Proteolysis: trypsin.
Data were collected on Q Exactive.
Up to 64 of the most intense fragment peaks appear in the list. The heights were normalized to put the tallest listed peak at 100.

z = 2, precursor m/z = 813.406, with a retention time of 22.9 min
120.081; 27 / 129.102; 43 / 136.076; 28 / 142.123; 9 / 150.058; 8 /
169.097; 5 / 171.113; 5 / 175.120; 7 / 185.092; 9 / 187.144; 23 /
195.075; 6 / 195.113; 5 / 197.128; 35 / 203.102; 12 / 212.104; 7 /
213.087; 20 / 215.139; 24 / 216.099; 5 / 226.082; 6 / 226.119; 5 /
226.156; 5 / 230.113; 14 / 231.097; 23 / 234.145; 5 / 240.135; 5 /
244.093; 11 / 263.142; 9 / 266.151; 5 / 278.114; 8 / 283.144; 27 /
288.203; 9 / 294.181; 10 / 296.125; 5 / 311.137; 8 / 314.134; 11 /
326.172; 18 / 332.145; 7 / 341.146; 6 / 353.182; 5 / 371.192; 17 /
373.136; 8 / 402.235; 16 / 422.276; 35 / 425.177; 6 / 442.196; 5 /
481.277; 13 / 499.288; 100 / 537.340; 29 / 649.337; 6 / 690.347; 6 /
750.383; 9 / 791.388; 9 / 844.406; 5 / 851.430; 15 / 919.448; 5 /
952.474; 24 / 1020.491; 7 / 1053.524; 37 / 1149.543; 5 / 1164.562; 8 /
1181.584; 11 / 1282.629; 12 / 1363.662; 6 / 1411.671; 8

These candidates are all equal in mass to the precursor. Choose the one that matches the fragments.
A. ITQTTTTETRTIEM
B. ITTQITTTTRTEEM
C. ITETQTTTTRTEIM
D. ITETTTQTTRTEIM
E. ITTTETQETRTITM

C; ITETQTTTTRTEIM.

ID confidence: very strong, 99%
Fragment ions: y1 +M 150.058 | y2 +I 263.142 | y5 +RTE 649.337 | y6 +T 750.383 | y7 +T 851.430 | y8 +T 952.474 | y9 +T 1053.524 | y10 +Q 1181.584 | y11 +T 1282.629 | y12 +E 1411.671 | b2 +IT 215.139 | b12 1363.662 | y10-NH3 1164.562 | b2-H2O 197.128 | b3-H2O 326.172 | a2 187.144 | int(TET-H2O) 314.134 | int(TET) 332.145